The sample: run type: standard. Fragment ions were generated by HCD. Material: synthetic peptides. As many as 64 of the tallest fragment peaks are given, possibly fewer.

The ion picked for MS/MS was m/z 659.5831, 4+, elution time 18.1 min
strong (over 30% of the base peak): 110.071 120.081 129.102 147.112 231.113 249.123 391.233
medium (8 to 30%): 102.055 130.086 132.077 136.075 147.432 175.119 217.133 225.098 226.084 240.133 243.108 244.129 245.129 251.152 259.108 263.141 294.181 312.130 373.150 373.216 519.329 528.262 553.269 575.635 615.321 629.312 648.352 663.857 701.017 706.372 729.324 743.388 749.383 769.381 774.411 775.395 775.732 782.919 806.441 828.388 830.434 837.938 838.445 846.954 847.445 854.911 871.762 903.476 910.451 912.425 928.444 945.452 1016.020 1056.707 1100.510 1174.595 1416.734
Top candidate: EFNQSSHLQTHQRVHTGEKPFK
Confidence: 99%
Modifications: none
Chemical formula: C115H175N37O35
Precursor error: -0.7 ppm
Intensity explained: 55%
Cleavages seen: 9 of 21
Neutral mass: 2634.303 Da
Residues the ladder does not order: E1-Q4, H7-L8, T10-H15, T16-E18
Fragment assignments: y1-H2O 129.10 | imm. F 120.08 | a2 249.12 | y3 391.23 | imm. H 110.07 | y1 147.11 | PF-CO internal 217.13 | y14²⁺ 846.95 | y1-NH3 130.09 | y16³⁺ 648.35 | PF internal 245.13 | b3-H2O 373.15 | b2-H2O 259.11 | y2 294.18 | NQ internal 243.11 | SSH internal 312.13 | y18³⁺ 706.37 | y7 806.44 | a1 102.06 | SH internal 225.10 | y13²⁺ 782.92 | y4 519.33 | y14-NH3²⁺ 838.45 | y14-H2O²⁺ 837.94 | HL internal 251.15 | y13-NH3²⁺ 774.41